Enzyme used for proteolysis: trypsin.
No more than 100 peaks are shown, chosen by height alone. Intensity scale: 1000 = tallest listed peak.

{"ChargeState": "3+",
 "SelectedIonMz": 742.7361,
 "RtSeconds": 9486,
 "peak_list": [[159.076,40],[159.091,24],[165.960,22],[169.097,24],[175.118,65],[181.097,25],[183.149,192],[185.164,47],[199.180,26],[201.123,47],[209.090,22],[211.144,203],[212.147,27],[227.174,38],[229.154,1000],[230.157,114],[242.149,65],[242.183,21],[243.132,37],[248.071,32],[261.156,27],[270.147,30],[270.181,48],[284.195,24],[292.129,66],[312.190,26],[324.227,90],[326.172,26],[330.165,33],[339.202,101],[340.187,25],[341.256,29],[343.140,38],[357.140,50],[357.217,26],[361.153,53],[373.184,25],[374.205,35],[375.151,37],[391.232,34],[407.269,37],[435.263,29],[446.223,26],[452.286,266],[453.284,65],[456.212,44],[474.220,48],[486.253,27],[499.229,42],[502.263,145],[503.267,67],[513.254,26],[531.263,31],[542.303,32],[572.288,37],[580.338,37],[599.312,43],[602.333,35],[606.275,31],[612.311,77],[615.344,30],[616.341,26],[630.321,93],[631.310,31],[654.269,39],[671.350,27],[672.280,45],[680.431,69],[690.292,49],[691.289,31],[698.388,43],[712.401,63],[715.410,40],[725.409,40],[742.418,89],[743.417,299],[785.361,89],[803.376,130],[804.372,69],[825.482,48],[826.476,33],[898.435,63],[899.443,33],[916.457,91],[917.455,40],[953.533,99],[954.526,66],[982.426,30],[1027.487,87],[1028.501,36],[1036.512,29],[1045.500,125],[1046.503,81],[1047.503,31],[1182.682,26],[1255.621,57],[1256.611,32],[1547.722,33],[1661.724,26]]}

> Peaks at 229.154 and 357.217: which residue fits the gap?
Peak-to-peak difference 128.063; matches glutamine (Q), residue mass 128.059.

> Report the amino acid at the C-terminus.
Leucine or isoleucine (L/I)

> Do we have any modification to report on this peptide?
No, none.

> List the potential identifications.
1) TGSEVSELLEPLYQPLLQPL (prob. 99%)

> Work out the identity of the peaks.
b2 at 159.08 | y2-H2O at 211.14 | y2-H2O 13C at 212.15 | y2 at 229.15 | y2 13C at 230.16 | internal PLL at 324.23 | internal SEL at 330.17 | y3-H2O at 339.20 | y3-NH3 at 340.19 | b4-H2O at 357.14 | y3 at 357.22 | internal PLY at 374.21 | b4 at 375.15 | a5 at 446.22 | y4-H2O at 452.29 | b5-H2O at 456.21 | b5 at 474.22 | internal PLYQ at 502.26 | internal PLYQ 13C at 503.27 | b7-H2O at 672.28 | y6 at 680.43 | b7 at 690.29 | internal PLYQPL at 712.40 | b8-H2O at 785.36 | b8 at 803.38 | b8 13C at 804.37 | b9 at 916.46 | b9 13C at 917.46 | b10-H2O at 1027.49 | b10 at 1045.50 | b10 13C at 1046.50 | b10 13C2 at 1047.50 | b12 at 1255.62

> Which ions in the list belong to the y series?
y2, y3 and y6.

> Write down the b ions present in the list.
b2, b4, b5, b7, b8, b9, b10 and b12.

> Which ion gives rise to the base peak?
m/z 229.154 corresponds to y2, i.e. the last 2 residues (PL), charge 1+.